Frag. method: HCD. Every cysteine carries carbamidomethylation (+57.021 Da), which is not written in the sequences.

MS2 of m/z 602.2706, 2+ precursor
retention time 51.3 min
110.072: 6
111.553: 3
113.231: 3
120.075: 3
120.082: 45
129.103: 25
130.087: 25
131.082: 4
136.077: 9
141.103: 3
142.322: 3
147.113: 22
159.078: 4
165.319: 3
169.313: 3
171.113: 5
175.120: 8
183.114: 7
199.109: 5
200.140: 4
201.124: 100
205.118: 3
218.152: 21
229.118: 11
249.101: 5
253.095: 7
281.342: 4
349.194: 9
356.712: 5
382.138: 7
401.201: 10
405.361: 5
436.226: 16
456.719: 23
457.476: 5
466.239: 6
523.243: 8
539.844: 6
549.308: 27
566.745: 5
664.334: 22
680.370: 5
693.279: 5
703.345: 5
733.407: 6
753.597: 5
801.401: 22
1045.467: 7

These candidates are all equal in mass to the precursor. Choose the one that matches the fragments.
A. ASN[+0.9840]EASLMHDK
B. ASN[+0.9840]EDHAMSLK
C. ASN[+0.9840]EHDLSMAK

C, i.e. ASN[+0.9840]EHDLSMAK. b and y ions that find a matching peak: 7 for A, 8 for B and 12 for C.

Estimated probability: 0.99
Peak labels:
* 110.072 = Imm-H
* 129.103 = y1-H2O
* 130.087 = y1-NH3
* 131.082 = a2
* 147.113 = y1
* 159.078 = b2
* 200.140 = y2-H2O
* 201.124 = y2-NH3
* 218.152 = y2
* 229.118 = internal DL
* 253.095 = internal HD
* 349.194 = y3
* 382.138 = internal N[+0.9840]EH
* 401.201 = y7++
* 436.226 = y4
* 456.719 = y8-H2O++
* 523.243 = y9++
* 549.308 = y5
* 566.745 = y10++
* 664.334 = y6
* 801.401 = y7
* 1045.467 = y9